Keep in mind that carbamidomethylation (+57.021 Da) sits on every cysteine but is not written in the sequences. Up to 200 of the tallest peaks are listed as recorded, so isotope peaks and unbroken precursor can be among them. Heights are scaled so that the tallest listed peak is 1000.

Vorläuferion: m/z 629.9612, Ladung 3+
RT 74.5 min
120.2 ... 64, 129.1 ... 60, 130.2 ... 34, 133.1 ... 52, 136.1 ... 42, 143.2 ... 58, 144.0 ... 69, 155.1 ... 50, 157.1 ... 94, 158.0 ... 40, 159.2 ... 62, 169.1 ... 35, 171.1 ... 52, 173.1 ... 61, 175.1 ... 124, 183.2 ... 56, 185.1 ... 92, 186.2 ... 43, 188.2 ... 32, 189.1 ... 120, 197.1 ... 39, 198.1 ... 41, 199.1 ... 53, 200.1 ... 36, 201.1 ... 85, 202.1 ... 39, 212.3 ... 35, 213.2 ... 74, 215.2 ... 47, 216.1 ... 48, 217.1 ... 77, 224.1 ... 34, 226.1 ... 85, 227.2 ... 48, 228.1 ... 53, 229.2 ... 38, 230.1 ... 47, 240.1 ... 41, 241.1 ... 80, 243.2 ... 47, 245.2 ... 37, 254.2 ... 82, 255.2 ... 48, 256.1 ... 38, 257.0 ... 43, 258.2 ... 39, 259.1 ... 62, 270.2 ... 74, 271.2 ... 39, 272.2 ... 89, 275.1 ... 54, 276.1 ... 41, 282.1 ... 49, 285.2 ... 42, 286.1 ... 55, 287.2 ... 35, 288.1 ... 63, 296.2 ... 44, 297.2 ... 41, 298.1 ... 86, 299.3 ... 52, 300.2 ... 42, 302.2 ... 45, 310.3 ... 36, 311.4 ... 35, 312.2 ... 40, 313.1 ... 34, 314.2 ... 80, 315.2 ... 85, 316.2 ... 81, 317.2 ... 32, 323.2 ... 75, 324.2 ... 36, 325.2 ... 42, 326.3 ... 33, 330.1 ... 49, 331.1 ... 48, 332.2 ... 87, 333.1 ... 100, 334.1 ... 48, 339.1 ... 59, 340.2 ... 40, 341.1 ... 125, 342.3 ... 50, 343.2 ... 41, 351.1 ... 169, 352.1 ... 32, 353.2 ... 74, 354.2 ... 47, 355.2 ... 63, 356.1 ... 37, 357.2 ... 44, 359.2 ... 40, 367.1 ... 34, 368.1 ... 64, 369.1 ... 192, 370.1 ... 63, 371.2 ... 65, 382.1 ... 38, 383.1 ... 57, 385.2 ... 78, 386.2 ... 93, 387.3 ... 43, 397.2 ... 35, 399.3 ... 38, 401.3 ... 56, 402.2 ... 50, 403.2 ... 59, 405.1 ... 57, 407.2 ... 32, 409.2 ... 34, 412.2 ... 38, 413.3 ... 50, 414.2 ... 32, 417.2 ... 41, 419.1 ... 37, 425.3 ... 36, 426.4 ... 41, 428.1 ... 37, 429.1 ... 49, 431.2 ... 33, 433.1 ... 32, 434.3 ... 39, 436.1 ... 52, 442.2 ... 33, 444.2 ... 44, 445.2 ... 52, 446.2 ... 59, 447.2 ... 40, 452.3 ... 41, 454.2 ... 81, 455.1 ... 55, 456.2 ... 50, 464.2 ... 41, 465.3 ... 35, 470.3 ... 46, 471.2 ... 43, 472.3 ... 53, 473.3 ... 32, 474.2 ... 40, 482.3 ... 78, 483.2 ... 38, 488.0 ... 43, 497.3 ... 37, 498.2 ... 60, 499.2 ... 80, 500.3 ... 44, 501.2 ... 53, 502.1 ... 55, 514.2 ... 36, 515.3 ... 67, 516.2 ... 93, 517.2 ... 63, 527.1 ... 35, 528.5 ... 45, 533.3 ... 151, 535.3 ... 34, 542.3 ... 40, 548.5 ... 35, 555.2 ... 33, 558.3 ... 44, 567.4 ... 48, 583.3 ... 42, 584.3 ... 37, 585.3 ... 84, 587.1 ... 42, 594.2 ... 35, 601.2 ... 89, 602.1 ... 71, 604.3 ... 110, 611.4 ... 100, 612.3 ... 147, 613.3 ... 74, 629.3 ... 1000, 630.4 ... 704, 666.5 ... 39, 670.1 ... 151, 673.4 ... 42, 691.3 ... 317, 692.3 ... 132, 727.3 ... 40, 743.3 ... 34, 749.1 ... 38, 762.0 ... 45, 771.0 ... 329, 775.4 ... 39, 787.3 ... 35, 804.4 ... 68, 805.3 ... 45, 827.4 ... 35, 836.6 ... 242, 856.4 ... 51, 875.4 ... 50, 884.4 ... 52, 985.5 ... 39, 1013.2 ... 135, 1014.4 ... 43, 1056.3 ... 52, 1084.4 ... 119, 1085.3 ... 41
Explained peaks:
  175.1 y1
  333.1 y3
  446.2 y4
  533.3 y5
  604.3 y6
  691.3 y7
  804.4 y8
  875.4 y9
  727.3 y14^2+
  771.0 y15^2+
  836.6 y16^2+
  217.1 b2
  884.4 b8
  1013.2 b9
  1084.4 b10
  189.1 a2
  692.3 y7 isotope
  805.3 y8 isotope
  1014.4 b9 isotope
  1085.3 b10 isotope
Assignment: DTMSDQALEALSASLGTR with a sodium ion in place of a proton (+21.982 Da) (unlocalised)
Confidence: good
Runners-up: none
Protein match: Calpastatin (CAST, P20810); Residues: 284-301; Precursor neutral mass: 1886.862 Da

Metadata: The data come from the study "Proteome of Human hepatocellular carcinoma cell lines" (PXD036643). The specimen is from Homo sapiens. Experimental condition: run type: fraction series; strain: HCCLM3; material: cultured cells; health: hepatocellular carcinoma; medium: DMEM with 10% fetal bovine serum; extract: whole-cell lysate tryptic peptides, high-pH reversed-phase fractionated; fraction: 5. Digestion was done with trypsin. Mass spectrometer: Q Exactive HF. Fragmentation method: HCD. MS2 resolution: low (0.5 m/z tolerance).